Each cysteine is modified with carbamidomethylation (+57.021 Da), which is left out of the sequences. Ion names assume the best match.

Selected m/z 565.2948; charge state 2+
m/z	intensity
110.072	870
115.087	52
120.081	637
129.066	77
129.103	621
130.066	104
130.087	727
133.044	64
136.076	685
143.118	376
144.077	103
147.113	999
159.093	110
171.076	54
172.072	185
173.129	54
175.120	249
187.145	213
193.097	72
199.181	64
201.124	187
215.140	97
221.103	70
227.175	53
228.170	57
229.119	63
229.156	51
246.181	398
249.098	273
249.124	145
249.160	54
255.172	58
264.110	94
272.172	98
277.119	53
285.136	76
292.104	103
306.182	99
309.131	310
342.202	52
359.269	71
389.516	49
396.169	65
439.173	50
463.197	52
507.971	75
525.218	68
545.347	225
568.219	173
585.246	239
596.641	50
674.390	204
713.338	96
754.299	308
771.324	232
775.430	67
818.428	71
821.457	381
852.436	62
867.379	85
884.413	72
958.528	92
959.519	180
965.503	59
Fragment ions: 110.072 = immonium H, 120.081 = immonium F, 129.103 = y1-H2O, 130.087 = y1-NH3, 144.077 = a1, 147.113 = y1, 159.093 = immonium W, 172.072 = b1, 228.170 = y2-H2O, 229.156 = y2-NH3, 246.181 = y2, 249.124 = internal FE-CO, 277.119 = internal FE, 285.136 = internal HF, 292.104 = b2-NH3, 309.131 = b2, 359.269 = y3, 439.173 = b3-NH3, 463.197 = internal FEW, 545.347 = y4, 568.219 = b4-NH3, 585.246 = b4, 674.390 = y5, 754.299 = b5-NH3, 771.324 = b5, 821.457 = y6, 867.379 = b6-NH3, 884.413 = b6, 958.528 = y7
Peptide call: [+43.0058]-QHFEWLVK - firm, 99%
Modified residues: carbamylation on the N-terminus; Chemical formula: C54H76N14O13; Calculated monoisotopic mass: 1128.5716 Da; Bonds covered: 7 of 7; Organism: Homo sapiens

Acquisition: The sample material stems from Homo sapiens. Sample details: strain: HEK293T; material: cells; method: Q Exactive, data-dependent MS/MS. Enzymatic digestion was performed using trypsin. Fragment ions were generated by HCD.